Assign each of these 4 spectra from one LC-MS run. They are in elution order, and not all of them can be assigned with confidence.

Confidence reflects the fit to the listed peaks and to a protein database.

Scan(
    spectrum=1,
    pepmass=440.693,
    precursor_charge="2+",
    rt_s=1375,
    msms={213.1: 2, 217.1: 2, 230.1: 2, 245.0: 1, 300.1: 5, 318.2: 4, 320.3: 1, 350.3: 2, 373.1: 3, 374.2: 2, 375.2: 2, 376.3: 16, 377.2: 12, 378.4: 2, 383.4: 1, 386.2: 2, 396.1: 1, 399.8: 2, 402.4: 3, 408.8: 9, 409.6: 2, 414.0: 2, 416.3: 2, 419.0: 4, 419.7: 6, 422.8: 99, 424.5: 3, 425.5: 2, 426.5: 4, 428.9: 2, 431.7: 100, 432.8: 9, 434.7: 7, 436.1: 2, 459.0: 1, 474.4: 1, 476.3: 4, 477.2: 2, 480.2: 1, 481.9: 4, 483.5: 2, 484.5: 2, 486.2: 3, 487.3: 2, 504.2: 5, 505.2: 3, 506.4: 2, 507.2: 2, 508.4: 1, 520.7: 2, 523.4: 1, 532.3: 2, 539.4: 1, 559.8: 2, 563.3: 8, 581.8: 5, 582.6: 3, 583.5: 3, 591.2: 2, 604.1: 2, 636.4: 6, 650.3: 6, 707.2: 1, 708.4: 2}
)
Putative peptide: [+42.0106]-STSWSDR - 80%; else none of these - 20%
Precursor neutral mass: 879.371 Da
Annotated peaks: 431.7 = prec-18(2+), 376.3 = y6(2+), 377.2 = y3, 650.3 = y5, 504.2 = b4, 300.1 = b3-18, 476.3 = a4, 318.2 = b3, 486.2 = b4-18, 591.2 = b5, 378.4 = y3+i

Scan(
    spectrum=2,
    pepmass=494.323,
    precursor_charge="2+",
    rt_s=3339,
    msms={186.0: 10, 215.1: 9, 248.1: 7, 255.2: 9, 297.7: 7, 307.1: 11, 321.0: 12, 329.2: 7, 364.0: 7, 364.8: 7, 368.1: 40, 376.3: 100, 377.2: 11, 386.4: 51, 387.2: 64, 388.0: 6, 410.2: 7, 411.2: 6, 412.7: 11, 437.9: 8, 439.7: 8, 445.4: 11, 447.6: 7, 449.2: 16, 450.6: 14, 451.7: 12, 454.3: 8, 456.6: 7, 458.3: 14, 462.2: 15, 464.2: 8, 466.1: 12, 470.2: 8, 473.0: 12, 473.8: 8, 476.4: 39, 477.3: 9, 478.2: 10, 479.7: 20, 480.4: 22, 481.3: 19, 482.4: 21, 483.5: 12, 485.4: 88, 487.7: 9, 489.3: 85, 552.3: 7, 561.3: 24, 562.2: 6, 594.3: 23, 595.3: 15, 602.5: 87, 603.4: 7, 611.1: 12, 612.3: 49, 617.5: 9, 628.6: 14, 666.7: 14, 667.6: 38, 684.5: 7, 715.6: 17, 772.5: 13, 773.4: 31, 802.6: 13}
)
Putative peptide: unknown
Precursor neutral mass: 986.631 Da

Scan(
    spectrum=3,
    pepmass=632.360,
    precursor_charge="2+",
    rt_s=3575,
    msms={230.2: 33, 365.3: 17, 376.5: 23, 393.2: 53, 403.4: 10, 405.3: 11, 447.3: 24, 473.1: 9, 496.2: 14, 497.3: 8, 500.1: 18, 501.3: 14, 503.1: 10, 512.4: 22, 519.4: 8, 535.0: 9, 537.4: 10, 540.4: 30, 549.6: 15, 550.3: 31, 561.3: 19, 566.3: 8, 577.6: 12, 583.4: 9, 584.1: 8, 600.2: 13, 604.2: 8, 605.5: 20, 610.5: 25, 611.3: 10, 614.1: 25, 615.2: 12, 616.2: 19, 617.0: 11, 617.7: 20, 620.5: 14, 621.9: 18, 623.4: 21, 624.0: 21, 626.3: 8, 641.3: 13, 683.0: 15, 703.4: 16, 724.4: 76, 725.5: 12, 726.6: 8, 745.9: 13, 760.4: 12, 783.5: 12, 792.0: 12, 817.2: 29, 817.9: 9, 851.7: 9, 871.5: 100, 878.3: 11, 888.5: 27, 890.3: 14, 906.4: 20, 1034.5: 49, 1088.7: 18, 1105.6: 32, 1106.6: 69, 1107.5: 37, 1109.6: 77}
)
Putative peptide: [+229.1629]-ENC[+57.0215]LAAK[+229.1629] - 30%; else none of these - 70%
Precursor neutral mass: 1262.705 Da
Annotated peaks: 888.5 = b6, 447.3 = y2, 376.5 = y1, 623.4 = prec-18(2+), 616.2 = b3-17, 473.1 = b2

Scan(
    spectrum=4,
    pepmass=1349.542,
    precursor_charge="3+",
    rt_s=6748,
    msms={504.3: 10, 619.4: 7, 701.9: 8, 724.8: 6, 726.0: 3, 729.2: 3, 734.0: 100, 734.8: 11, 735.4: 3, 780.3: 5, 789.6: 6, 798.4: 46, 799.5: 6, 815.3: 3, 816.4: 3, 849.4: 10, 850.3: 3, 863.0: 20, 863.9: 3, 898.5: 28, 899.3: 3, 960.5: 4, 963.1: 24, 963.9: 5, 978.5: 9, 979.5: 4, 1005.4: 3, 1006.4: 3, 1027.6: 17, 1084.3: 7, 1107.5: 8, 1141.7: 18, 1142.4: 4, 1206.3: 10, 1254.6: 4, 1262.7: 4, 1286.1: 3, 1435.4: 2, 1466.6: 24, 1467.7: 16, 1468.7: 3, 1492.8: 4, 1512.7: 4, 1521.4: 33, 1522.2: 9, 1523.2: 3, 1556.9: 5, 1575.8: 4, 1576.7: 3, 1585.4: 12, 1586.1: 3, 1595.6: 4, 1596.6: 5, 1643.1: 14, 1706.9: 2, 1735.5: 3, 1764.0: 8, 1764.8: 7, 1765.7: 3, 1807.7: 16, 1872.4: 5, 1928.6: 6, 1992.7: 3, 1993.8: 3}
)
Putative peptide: no confident match
Precursor neutral mass: 4045.604 Da

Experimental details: The sample was prepared from Homo sapiens. Sample conditions: fraction: 2. The sample was digested using trypsin. Fragmentation by CID; spectra measured on Orbitrap Fusion Lumos. MS2 resolution: low (0.5 m/z tolerance).